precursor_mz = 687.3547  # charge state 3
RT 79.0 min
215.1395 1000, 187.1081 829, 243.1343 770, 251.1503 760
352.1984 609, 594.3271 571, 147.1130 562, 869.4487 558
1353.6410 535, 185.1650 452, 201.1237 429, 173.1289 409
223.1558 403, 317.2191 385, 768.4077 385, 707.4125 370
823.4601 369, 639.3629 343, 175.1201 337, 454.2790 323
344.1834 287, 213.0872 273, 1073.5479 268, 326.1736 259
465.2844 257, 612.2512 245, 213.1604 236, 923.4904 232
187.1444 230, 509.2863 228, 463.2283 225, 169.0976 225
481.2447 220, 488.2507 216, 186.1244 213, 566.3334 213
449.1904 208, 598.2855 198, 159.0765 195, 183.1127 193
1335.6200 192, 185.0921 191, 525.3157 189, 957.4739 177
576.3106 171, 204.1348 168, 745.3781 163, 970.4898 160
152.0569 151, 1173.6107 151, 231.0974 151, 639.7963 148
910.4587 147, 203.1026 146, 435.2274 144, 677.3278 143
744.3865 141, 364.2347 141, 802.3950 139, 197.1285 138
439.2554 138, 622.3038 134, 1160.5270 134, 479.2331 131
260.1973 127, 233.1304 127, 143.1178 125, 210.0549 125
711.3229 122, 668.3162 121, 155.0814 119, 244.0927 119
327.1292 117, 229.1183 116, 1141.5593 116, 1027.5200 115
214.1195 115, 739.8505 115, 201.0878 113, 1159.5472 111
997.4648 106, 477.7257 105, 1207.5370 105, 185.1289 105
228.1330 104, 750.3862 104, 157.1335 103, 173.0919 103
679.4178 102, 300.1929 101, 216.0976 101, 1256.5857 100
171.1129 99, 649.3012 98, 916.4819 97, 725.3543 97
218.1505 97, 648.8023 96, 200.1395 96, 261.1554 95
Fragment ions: 147.1130 y1 +K, 260.1973 y2 +L, 317.2191 y3 +G, 454.2790 y4 +H, 525.3157 y5 +A, 639.3629 y6 +N, 768.4077 y7 +E, 869.4487 y8 +T, 435.2274 y8++, 970.4898 y9 +T, 1027.5200 y10 +G, 1141.5593 y11 +N, 1256.5857 y12 +D, 1353.6410 y13 +P, 677.3278 y13++, 802.3950 y15++ +HL, 243.1343 b2 +IE, 344.1834 b3 +T, 594.3271 b5 +IH, 707.4125 b6 +L, 957.4739 b18++, 300.1929 y3-NH3, 750.3862 y7-H2O, 1335.6200 y13-H2O, 668.3162 y13-H2O++, 725.3543 y14-NH3++, 326.1736 b3-H2O, 439.2554 b4-H2O, 576.3106 b5-H2O, 215.1395 a2, 566.3334 a5, 679.4178 a6, 327.1292 int. PDN, 352.1984 int. TIH, 364.2347 int. IHL, 463.2283 int. HLPD, 465.2844 int. TIHL, 481.2447 int. ETIH
Peptide matches:
* IETIHLPDNGTTENAHGLK [99%]
Mods: none
Elemental formula: C88H142N26O31
Calculated monoisotopic mass: 2059.0334 Da
Share of listed intensity explained: 47%
Backbone bonds with an ion: 17 of 18
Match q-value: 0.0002
Source protein: Phosphatidylinositol transfer protein N-terminal domain-containing protein (CELE_Y54F10AR.1, Q965T2)
Position in protein: 117-135
Measured neutral mass: 2059.042 Da

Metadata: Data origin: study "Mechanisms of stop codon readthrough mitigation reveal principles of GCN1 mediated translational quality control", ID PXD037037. Organisms in this study: Caenorhabditis elegans and Homo sapiens. Proteolysis was carried out with trypsin. Fragment spectra were generated by HCD and measured on Q Exactive HF.